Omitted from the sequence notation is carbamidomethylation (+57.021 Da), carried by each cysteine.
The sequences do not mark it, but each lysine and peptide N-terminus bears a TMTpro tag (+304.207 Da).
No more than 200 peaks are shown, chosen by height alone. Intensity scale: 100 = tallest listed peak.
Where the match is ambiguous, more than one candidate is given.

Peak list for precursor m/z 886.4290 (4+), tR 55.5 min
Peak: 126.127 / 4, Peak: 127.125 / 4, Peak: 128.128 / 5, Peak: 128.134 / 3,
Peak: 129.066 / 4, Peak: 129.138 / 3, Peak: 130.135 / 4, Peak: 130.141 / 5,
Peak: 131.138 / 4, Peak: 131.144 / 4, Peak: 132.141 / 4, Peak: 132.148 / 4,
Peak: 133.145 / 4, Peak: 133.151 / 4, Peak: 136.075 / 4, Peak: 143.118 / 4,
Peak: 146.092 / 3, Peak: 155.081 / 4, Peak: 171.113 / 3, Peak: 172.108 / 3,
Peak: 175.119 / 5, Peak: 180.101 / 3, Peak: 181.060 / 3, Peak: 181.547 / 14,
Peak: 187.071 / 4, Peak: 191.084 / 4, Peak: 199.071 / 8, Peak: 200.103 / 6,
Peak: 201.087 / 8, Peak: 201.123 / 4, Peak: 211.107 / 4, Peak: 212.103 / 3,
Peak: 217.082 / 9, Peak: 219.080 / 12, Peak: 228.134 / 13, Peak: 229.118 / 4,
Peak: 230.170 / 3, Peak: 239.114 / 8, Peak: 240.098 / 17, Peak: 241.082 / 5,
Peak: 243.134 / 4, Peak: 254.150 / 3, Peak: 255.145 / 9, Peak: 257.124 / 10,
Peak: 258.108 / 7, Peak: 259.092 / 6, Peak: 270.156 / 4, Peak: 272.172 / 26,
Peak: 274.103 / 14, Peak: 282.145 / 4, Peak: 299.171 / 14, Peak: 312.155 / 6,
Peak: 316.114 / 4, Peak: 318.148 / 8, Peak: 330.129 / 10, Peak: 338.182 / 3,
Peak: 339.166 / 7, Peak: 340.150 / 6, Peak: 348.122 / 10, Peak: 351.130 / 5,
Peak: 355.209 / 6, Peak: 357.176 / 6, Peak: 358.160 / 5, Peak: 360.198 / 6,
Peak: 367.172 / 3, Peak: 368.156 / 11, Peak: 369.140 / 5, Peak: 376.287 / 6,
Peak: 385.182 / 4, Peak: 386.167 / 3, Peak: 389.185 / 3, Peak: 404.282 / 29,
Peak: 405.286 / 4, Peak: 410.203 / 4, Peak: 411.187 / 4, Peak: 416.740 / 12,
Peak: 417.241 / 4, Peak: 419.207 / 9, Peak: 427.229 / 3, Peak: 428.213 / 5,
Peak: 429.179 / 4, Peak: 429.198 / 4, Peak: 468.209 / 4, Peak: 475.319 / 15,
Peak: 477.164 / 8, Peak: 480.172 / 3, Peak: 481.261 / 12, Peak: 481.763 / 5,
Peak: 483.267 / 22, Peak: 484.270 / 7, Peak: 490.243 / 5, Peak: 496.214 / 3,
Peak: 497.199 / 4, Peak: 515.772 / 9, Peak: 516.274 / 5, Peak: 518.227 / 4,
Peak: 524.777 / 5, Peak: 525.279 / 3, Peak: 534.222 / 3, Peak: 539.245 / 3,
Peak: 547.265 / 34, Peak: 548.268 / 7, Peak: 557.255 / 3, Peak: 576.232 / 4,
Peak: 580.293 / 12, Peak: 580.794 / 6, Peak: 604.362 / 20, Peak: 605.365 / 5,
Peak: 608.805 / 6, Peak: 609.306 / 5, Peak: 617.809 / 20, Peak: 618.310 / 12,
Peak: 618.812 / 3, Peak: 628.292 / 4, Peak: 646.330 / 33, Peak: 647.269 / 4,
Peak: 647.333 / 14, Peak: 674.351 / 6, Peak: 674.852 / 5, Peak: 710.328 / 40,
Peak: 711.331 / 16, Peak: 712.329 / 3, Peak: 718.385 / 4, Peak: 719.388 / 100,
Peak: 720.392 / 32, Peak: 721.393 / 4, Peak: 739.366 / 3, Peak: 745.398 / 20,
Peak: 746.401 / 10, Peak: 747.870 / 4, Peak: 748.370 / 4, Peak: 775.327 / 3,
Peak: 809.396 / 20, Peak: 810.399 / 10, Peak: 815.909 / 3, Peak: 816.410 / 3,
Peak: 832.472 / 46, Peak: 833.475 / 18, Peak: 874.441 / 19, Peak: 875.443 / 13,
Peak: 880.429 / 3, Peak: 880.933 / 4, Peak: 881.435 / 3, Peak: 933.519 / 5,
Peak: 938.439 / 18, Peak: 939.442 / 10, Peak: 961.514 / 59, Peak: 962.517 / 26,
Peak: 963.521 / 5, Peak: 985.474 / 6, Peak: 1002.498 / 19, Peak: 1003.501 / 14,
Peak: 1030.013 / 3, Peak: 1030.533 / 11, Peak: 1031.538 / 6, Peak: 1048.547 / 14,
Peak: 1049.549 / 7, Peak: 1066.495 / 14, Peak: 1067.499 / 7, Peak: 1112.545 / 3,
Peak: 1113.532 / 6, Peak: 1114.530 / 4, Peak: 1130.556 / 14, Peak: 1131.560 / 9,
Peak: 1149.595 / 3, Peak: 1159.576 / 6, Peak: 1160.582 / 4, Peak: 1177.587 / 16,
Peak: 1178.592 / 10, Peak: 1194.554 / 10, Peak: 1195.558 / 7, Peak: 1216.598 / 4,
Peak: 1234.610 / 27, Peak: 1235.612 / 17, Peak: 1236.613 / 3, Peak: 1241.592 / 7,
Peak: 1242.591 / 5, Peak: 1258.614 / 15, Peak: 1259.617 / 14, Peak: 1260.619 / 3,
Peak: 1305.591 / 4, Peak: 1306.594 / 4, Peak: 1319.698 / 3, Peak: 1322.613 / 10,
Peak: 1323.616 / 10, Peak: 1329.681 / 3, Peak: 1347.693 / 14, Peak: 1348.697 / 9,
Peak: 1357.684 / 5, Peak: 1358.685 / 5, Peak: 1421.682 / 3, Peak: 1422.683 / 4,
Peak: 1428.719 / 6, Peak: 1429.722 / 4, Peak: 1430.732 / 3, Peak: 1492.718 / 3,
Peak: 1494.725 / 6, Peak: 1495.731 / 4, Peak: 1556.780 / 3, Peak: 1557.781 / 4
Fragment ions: 175.12 is y1 +R; 272.17 is y2 +P; 419.21 is y3 +M[+15.9949]; 490.24 is y4 +A; 547.27 is y5 +G; 710.33 is y6 +Y; 809.40 is y7 +V; 938.44 is y8 +E; 1066.50 is y9 +Q; 1194.55 is y10 +Q; 1322.61 is y11 +Q; 1421.68 is y12 +V; 1492.72 is y13 +A; 404.28 is b1 +V; 475.32 is b2 +A; 604.36 is b3 +E; 719.39 is b4 +D; 832.47 is b5 +L; 961.51 is b6 +E; 1048.55 is b7 +S; 1177.59 is b8 +E; 1234.61 is b9 +G; 1347.69 is b10 +L; 1494.73 is b11 +M[+15.9949]; 255.15 is y2-NH3; 355.21 is y3-CH4SO; 483.27 is y5-CH4SO; 646.33 is y6-CH4SO; 745.40 is y7-CH4SO; 874.44 is y8-CH4SO; 1002.50 is y9-CH4SO; 1130.56 is y10-CH4SO; 1258.61 is y11-CH4SO; 1305.59 is y11-NH3; 1357.68 is y12-CH4SO; 1428.72 is y13-CH4SO; 1556.78 is y14-CH4SO; 1030.53 is b7-H2O; 1159.58 is b8-H2O; 1216.60 is b9-H2O; 1329.68 is b10-H2O; 1430.73 is b11-CH4SO; 376.29 is a1; 933.52 is a6; 1149.60 is a8; 1319.70 is a10; 129.07 is int(GA); 143.12 is int(GL-CO); 171.11 is int(GL); 172.11 is int(QA-CO); 187.07 is int(EG); 191.08 is int(M[+15.9949]A-CO); 199.07 is int(ES-H2O); 200.10 is int(QA); 201.09 is int(AE); 201.12 is int(DL-CO); 217.08 is int(ES); 219.08 is int(M[+15.9949]A); 228.13 is int(VQ); 229.12 is int(DL); 240.10 is int(QE-H2O); 241.08 is int(EE-H2O); 243.13 is int(LE); 257.12 is int(QQ); 258.11 is int(QE); 259.09 is int(EE); 274.10 is int(SEG); 299.17 is int(VQA); 316.11 is int(AED); 318.15 is int(GLM[+15.9949]); 330.13 is int(AEE); 339.17 is int(EVQ-H2O); 340.15 is int(EDL-H2O); 348.12 is int(M[+15.9949]AE); 357.18 is int(EVQ); 358.16 is int(EDL); 368.16 is int(QQE-H2O); 385.18 is int(QQQ); 386.17 is int(QQE); 389.19 is int(GLM[+15.9949]A); 427.23 is int(QAVQ); 428.21 is int(EVQA); 429.20 is int(AEDL); 477.16 is int(M[+15.9949]AEE); 136.08 is Imm-Y; 126.13 is reporter; 127.13 is reporter; 128.13 is reporter; 128.13 is reporter; 129.14 is reporter; 130.14 is reporter; 130.14 is reporter; 131.14 is reporter; 131.14 is reporter; 132.14 is reporter; 132.15 is reporter; 133.15 is reporter; 133.15 is reporter; 405.29 is b1 isotope; 484.27 is y5-CH4SO isotope; 548.27 is y5 isotope; 605.37 is b3 isotope; 647.33 is y6-CH4SO isotope; 711.33 is y6 isotope; 712.33 is y6 2nd isotope; 720.39 is b4 isotope; 721.39 is b4 2nd isotope; 746.40 is y7-CH4SO isotope; 810.40 is y7 isotope; 833.48 is b5 isotope; 875.44 is y8-CH4SO isotope; 939.44 is y8 isotope; 962.52 is b6 isotope; 963.52 is b6 2nd isotope; 1003.50 is y9-CH4SO isotope; 1031.54 is b7-H2O isotope; 1049.55 is b7 isotope; 1067.50 is y9 isotope; 1131.56 is y10-CH4SO isotope; 1160.58 is b8-H2O isotope; 1178.59 is b8 isotope; 1195.56 is y10 isotope; 1235.61 is b9 isotope; 1236.61 is b9 2nd isotope; 1259.62 is y11-CH4SO isotope; 1260.62 is y11-CH4SO 2nd isotope; 1306.59 is y11-NH3 isotope; 1323.62 is y11 isotope; 1348.70 is b10 isotope; 1358.69 is y12-CH4SO isotope; 1422.68 is y12 isotope; 1429.72 is y13-CH4SO isotope; 1495.73 is b11 isotope; 1557.78 is y14-CH4SO isotope
Match: VAEDLESEGLM[+15.9949]AEEVQAVQQQEVYGAM[+15.9949]PR - 99%
Modifications: oxidation on M11 and oxidation on M27
Molecular formula: C143[13C]7H241N37[15N]2O55S2
Theoretical neutral mass: 3541.6877 Da
Intensity explained: 81%
Cleavages seen: 24 of 28
Species: Mus musculus
Precursor neutral mass: 3541.687 Da
Order not fixed by the main ion series: A12-Q16

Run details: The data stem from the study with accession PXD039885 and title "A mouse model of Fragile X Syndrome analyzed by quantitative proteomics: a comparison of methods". Taxon: Mus musculus. Sample conditions: material: cerebellum; tmt mix: wild type and Fmr1 knockout. Enzyme used for proteolysis: trypsin. Fragmentation was carried out by HCD, with Orbitrap Eclipse as the instrument.